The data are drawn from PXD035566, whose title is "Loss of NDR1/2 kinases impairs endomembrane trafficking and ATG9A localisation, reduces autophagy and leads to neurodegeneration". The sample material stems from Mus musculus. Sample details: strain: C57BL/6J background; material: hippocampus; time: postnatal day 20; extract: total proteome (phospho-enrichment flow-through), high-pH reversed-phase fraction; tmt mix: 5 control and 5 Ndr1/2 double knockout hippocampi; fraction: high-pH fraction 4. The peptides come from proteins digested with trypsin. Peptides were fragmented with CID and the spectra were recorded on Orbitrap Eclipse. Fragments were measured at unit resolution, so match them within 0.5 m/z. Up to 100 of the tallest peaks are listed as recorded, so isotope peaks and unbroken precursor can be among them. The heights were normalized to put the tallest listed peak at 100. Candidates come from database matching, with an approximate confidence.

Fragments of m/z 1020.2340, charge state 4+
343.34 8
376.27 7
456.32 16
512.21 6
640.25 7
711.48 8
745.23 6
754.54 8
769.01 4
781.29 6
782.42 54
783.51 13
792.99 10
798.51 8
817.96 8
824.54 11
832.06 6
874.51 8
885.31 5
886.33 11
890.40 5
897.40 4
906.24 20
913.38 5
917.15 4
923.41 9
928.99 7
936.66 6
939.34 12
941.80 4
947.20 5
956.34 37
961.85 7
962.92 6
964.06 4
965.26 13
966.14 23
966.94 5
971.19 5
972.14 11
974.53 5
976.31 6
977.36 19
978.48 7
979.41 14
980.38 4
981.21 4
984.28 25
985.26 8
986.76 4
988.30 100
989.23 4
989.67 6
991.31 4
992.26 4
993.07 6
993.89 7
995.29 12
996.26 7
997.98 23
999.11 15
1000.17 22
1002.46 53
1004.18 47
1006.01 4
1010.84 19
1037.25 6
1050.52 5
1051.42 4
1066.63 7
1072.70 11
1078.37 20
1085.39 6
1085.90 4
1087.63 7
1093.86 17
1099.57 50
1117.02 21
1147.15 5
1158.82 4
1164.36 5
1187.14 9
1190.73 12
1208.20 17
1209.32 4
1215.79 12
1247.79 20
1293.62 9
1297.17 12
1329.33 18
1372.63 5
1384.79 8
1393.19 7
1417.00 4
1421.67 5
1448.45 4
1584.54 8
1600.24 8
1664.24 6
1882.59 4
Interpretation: [+229.1629]-LIPTGAPGNNEQYNM[+15.9949]GM[+15.9949]VGTHGLETSHADTFGGSISR
Est. probability: 0.99
Theoretical neutral mass: 4076.9159 Da; Error: -2.2 ppm; Source protein: Traf2 and NCK-interacting protein kinase (Tnik, P83510); Protein's organism: Mus musculus; Residues whose order the peaks leave open: P3-G5, G16-V18, G19-H21, G22-A28, T30-R37
Assignments:
824.54 → y_8
939.34 → y_9
817.96 → y_16(2+)
965.26 → y_19(2+)
1117.02 → y_22(2+)
1190.73 → y_23(2+)
1247.79 → y_24(2+)
1329.33 → y_25(2+)
1393.19 → y_26(2+)
972.14 → y_27(3+)
1600.24 → y_30(2+)
1099.57 → y_31(3+)
1208.20 → y_35(3+)
343.34 → b_1
456.32 → b_2
711.48 → b_5
782.42 → b_6
936.66 → b_8
1050.52 → b_9
1293.62 → b_11
1421.67 → b_12
792.99 → b_13(2+)
956.34 → y_19-H2O(2+)
1004.18 → y_28-H2O(3+)
754.54 → a_6
886.33 → y_17(2+) or y_25(3+)
783.51 → b_6 13C
1051.42 → b_9 13C